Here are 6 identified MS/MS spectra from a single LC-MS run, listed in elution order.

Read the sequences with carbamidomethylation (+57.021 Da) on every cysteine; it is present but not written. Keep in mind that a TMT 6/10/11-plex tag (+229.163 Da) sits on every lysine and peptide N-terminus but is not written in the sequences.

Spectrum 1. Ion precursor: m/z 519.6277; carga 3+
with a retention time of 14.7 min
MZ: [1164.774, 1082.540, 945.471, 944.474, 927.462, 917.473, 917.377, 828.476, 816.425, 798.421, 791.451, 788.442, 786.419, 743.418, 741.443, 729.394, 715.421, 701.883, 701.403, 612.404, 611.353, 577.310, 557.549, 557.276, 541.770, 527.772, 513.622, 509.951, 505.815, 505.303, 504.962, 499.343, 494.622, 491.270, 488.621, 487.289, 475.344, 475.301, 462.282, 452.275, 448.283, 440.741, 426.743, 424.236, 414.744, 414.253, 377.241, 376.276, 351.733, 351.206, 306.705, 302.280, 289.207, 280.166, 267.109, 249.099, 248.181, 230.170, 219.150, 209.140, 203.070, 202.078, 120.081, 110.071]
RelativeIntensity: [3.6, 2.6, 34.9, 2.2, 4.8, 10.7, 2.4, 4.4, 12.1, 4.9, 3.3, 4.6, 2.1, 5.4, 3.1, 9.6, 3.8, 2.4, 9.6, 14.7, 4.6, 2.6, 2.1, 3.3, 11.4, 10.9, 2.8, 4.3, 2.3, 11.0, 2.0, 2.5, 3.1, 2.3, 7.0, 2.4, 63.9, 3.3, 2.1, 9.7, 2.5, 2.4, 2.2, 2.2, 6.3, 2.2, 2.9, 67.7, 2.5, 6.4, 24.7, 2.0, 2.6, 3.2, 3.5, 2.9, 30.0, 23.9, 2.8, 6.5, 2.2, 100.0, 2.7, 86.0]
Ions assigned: Imm-H 110.071; y1+ 376.276; y2+ 475.344; b7+ 945.471; y3++ 306.705; cleaved tag 230.170; y3+ 612.404; b6+ 816.425; b8++ 541.770; a7+ 917.473; b5+ 729.394; a5+ 701.403; y5++ 414.744; b6-H2O+ 798.421; b7-H2O+ 927.462; y5+ 828.476; internal EH 267.109; y4+ 741.443; internal EH-H2O 249.099; precursor-H2O+++ 513.622; a1+ 289.207; b8+ 1082.540; a3+ 491.270; y6-H2O++ 462.282
Shortlist:
#1 SDSPISEHVK | highly likely
Monoisotopic mass: 1555.8612 Da
Backbone bonds with an ion: 5 of 9
Measured neutral mass: 1555.861 Da

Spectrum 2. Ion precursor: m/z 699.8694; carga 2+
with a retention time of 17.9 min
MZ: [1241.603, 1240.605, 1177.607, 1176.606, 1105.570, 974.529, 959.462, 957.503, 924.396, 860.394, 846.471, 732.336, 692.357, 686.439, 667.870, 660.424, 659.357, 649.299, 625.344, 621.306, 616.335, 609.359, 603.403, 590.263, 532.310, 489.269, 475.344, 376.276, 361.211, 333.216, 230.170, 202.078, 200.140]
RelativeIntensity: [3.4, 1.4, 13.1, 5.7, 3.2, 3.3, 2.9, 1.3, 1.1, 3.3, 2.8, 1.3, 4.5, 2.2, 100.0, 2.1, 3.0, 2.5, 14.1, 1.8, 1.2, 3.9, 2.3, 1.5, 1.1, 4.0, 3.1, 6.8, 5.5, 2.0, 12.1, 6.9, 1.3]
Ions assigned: precursor-CH4SO++ 667.870; cleaved tag 230.170; y1+ 376.276; b1+ 361.211; b2+ 489.269; y6-CH4SO+ 974.529; b5-CH4SO+ 860.394; y2+ 475.344; b6-CH4SO+ 959.462; y5-CH4SO+ 846.471; b3+ 649.299; y3+ 603.403; y4-CH4SO+ 686.439; a1+ 333.216; a3+ 621.306; b4-CH4SO+ 732.336; b5+ 924.396
Shortlist:
#1 MQCM(+15.99)QVK | highly likely
Monoisotopic mass: 1397.7235 Da
Backbone bonds with an ion: 6 of 6
Measured neutral mass: 1397.724 Da

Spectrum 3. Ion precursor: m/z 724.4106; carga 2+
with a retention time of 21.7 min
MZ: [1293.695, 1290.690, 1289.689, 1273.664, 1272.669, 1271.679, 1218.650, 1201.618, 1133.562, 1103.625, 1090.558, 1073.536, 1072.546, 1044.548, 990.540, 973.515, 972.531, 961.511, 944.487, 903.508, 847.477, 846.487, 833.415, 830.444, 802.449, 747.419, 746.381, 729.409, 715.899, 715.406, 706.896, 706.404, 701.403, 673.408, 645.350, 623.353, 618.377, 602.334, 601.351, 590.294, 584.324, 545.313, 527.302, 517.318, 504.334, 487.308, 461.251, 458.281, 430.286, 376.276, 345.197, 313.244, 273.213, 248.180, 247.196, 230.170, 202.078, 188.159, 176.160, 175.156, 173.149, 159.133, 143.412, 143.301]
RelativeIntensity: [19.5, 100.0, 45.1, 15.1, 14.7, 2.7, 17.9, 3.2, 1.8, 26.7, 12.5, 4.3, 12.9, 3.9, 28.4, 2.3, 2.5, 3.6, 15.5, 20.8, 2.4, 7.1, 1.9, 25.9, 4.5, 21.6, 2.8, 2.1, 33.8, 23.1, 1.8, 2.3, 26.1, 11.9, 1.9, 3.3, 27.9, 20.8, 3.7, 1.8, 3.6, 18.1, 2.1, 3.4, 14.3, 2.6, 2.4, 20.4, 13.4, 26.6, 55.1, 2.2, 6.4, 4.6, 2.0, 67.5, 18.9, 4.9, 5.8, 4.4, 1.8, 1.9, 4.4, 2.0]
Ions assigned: cleaved tag 230.170; b1+ 345.197; precursor-NH3++ 715.899; y7+ 990.540; y3+ 618.377; y8+ 1103.625; y1+ 376.276; b5+ 701.403; b6+ 830.444; precursor-H2O++ 715.406; y4+ 747.419; b4+ 602.334; y6+ 903.508; b2+ 458.281; b3+ 545.313; b7+ 944.487; y2+ 504.334; a2+ 430.286; b8+ 1072.546; a5+ 673.408; y5+ 846.487; a6+ 802.449; a8+ 1044.548; y3-NH3+ 601.351; b4-H2O+ 584.324; a3+ 517.318; y2-NH3+ 487.308; y7-H2O+ 972.531; y7-NH3+ 973.515; b3-H2O+ 527.302; y4-H2O+ 729.409
Shortlist:
#1 DLSGVENQK | almost certain
Monoisotopic mass: 1446.8084 Da
Backbone bonds with an ion: 8 of 8
Measured neutral mass: 1446.807 Da

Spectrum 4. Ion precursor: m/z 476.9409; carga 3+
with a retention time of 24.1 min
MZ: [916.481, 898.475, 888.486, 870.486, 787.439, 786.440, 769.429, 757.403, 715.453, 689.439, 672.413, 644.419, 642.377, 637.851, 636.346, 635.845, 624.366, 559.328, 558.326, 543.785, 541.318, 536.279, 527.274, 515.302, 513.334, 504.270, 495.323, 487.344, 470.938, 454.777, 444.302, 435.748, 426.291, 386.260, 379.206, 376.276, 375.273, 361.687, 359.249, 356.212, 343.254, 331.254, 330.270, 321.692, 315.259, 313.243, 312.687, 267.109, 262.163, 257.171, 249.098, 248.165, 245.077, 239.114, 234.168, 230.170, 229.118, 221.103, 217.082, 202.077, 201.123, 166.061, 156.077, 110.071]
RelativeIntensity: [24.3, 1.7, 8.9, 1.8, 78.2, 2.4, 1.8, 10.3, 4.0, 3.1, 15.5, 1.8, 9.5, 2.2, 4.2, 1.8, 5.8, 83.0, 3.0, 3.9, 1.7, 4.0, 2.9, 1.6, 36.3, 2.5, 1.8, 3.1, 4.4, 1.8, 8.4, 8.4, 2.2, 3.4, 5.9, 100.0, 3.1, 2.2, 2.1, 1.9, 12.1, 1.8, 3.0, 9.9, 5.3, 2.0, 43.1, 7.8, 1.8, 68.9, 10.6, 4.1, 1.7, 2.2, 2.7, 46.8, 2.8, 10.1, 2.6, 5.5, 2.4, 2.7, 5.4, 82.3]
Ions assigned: y1+ 376.276; b3+ 559.328; Imm-H 110.071; b5+ 787.439; y2++ 257.171; cleaved tag 230.170; y3-H2O++ 312.687; y2+ 513.334; b6+ 916.481; b4+ 672.413; b1+ 343.254; internal EH-H2O 249.098; y4+ 757.403; y3++ 321.692; y3+ 642.377; a6+ 888.486; b2+ 444.302; y5++ 435.748; internal EH 267.109; y4++ 379.206; y3-H2O+ 624.366; a1+ 315.259; precursor-H2O+++ 470.938; y7++ 543.785; b7++ 527.274; internal DL 229.118; internal TD 217.082; internal DL-CO 201.123; internal EH-CO 239.114; b2-H2O+ 426.291; y1-NH3+ 359.249; a4+ 644.419; y5+ 870.486; y2-H2O+ 495.323; b5-H2O+ 769.429; internal DE 245.077; b3-H2O+ 541.318; b6-H2O+ 898.475
Shortlist:
#1 LTDLDEHK | almost certain
Monoisotopic mass: 1427.8026 Da
Backbone bonds with an ion: 7 of 7
Measured neutral mass: 1427.801 Da

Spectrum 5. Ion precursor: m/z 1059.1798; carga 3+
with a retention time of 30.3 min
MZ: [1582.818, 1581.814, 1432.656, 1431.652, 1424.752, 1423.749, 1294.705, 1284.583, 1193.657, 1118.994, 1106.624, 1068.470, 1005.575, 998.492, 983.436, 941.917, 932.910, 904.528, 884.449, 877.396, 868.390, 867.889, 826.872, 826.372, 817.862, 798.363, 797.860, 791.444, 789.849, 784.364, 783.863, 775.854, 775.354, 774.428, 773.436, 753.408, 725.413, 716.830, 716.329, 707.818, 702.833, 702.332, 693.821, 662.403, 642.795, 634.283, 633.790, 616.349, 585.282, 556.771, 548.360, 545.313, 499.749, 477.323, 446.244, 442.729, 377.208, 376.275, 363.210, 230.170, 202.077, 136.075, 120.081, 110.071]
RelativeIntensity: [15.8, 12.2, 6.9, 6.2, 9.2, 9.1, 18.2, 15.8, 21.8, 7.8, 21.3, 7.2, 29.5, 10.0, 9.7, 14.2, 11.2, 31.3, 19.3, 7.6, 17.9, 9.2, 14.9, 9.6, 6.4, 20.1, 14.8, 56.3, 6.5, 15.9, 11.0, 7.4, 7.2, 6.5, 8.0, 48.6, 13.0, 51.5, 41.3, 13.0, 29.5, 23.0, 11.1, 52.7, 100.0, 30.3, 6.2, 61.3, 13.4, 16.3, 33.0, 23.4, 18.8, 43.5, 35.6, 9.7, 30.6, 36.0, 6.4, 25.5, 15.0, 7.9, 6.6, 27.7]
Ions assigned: b10++ 642.795; b4+ 616.349; y5+ 791.444; y4+ 662.403; b11++ iso1 716.830; b5+ 753.408; y2+ 477.323; b11++ 716.329; y1+ 376.275; b2+ 446.244; y3+ 548.360; y6+ 904.528; b5++ 377.208; b10-NH3++ 634.283; y7+ 1005.575; Imm-H 110.071; cleaved tag 230.170; b3+ 545.313; y9+ 1193.657; y8+ 1106.624; b12++ iso1 798.363; b6+ 884.449; b7++ 499.749; y10+ 1294.705; b14-NH3++ 868.390; b8++ 556.771; y13+ iso1 1582.818; b10+ 1284.583; b13++ iso1 826.872; b12++ 797.860; b9++ 585.282; b11-NH3++ 707.818; a5+ 725.413; y13+ 1581.814; b15-NH3++ 932.910; b7+ 998.492; b6++ 442.729; b16-NH3++ 983.436; b13++ 826.372; b14-H2O++ 867.889; y11+ iso1 1424.752; y11+ 1423.749; y5-H2O+ 773.436; Imm-Y 136.075; b11+ iso1 1432.656; Imm-F 120.081; b13-NH3++ 817.862; b10-H2O++ 633.790; b11+ 1431.652
Shortlist:
#1 TDVAHMNNGDFYGTETSTTLENATK | almost certain
Monoisotopic mass: 3174.5181 Da
Backbone bonds with an ion: 23 of 24
Measured neutral mass: 3174.518 Da

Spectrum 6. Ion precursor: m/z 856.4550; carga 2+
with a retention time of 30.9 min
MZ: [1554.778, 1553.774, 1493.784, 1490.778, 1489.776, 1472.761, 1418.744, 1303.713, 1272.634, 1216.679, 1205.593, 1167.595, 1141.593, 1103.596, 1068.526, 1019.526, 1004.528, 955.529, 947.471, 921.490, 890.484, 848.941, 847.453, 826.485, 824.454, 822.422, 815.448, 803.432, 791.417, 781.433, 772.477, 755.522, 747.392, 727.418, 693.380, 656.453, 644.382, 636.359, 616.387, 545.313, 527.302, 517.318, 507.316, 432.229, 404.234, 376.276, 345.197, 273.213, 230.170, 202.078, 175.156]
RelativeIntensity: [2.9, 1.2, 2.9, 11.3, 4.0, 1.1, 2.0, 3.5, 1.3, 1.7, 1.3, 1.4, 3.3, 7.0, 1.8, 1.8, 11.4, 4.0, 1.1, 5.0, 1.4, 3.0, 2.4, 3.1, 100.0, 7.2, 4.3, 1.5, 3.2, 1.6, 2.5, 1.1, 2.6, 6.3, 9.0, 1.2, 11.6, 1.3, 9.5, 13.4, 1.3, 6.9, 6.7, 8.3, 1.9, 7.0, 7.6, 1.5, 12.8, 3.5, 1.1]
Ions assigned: precursor-CH4SO++ 824.454; b3+ 545.313; cleaved tag 230.170; b4+ 644.382; y7-CH4SO+ 1004.528; a4+ 616.387; y4+ 693.380; b2+ 432.229; b1+ 345.197; y5+ 822.422; y1+ 376.276; y8-CH4SO+ 1103.596; a3+ 517.318; y2+ 507.316; b5-CH4SO+ 727.418; y6+ 921.490; b7-CH4SO+ 955.529; y10-CH4SO+ 1303.713; b9-CH4SO+ 1141.593; b5+ 791.417; b6-CH4SO+ 826.485; precursor-H2O++ 847.453; a2+ 404.234; y7+ 1068.526; b7+ 1019.526; y9-CH4SO+ 1216.679; b6+ 890.484; y8+ 1167.595; b9+ 1205.593; b10-CH4SO+ 1272.634; y3+ 636.359; b3-H2O+ 527.302
Shortlist:
#1 DSIVM(+15.99)VEGEMK | almost certain
Monoisotopic mass: 1710.8938 Da
Backbone bonds with an ion: 10 of 10
Measured neutral mass: 1710.895 Da

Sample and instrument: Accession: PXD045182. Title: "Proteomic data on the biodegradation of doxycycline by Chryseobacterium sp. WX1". The sample is from Chryseobacterium sp. P567. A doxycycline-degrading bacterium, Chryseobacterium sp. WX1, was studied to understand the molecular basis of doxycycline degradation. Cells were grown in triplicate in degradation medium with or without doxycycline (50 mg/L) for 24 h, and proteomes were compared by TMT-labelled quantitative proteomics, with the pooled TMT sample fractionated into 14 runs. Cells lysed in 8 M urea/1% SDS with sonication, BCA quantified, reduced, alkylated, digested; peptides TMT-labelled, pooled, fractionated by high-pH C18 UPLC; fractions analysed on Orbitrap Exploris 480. Digestion: trypsin. Which instrument and fragmentation? Orbitrap Exploris 480 and HCD.